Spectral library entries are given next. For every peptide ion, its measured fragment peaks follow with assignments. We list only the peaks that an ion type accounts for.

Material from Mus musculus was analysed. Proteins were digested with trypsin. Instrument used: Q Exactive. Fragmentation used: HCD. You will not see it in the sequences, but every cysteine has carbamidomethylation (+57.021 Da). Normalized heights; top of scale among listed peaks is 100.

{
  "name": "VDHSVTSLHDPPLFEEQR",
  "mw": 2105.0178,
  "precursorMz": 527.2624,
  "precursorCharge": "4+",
  "data": [[167.118, 6, "int(PP-CO)"], [175.119, 23, "y1"], [183.149, 6, "int(PL-CO)"], [187.107, 4, "a2"], [195.112, 4, "int(PP)"], [201.123, 4, "int(VT)"], [211.144, 3, "int(PL)"], [213.087, 3, "int(DP)"], [225.098, 3, "int(HS)"], [249.123, 9, "int(FE-CO)"], [253.092, 10, "int(DH)"], [277.118, 9, "int(FE)"], [286.151, 16, "y2-NH3"], [303.177, 46, "y2"], [308.197, 19, "int(PPL)"], [310.140, 4, "int(DPP)"], [352.161, 14, "b3"], [354.669, 6, "y5 2+"], [414.208, 8, "y3-H2O"], [421.182, 3, "b4-H2O"], [432.220, 57, "y3"], [439.192, 9, "b4"], [520.249, 8, "b5-H2O"], [537.254, 13, "b10-H2O 2+"], [543.250, 22, "y4-H2O"], [546.259, 52, "b10 2+"], [561.262, 100, "y4"], [585.779, 11, "b11-H2O 2+"], [594.786, 50, "b11 2+"], [639.314, 4, "b6"], [643.311, 9, "b12 2+"], [690.323, 5, "y5-H2O"], [699.859, 7, "b13 2+"], [708.331, 72, "y5"], [803.405, 4, "y6-H2O"], [821.415, 15, "y6"], [839.429, 5, "b8"], [976.479, 5, "b9"], [1073.506, 5, "b10-H2O"], [1091.511, 24, "b10"], [1188.572, 3, "b11"]]
}
Confidence in the match: high

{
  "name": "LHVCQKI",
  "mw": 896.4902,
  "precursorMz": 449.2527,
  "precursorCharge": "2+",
  "data": [[132.102, 8, "y1"], [209.139, 5, "int(HV-CO)"], [223.155, 24, "a2"], [237.134, 9, "int(HV)"], [243.172, 4, "y2-NH3"], [251.150, 100, "b2"], [257.161, 8, "int(QK)"], [260.106, 13, "int(VC)"], [260.197, 20, "y2"], [289.096, 11, "int(CQ)"], [350.218, 32, "b3"], [370.244, 4, "y3-H2O"], [371.227, 5, "y3-NH3"], [375.192, 12, "b6-NH3 2+"], [383.706, 6, "b6 2+"], [384.198, 15, "y6-NH3 2+"], [388.166, 9, "int(VCQ)"], [388.256, 6, "y3"], [392.710, 82, "y6 2+"], [397.167, 3, "int(HVC)"], [417.193, 4, "int(CQK)"], [510.248, 13, "b4"], [516.262, 5, "int(VCQK)"], [525.227, 8, "int(HVCQ)"], [531.258, 5, "y4-NH3"], [548.286, 25, "y4"], [610.316, 5, "a5"], [630.329, 10, "y5-NH3"], [638.311, 14, "b5"], [647.355, 48, "y5"], [766.408, 7, "b6"], [784.413, 15, "y6"]]
}
Confidence in the match: high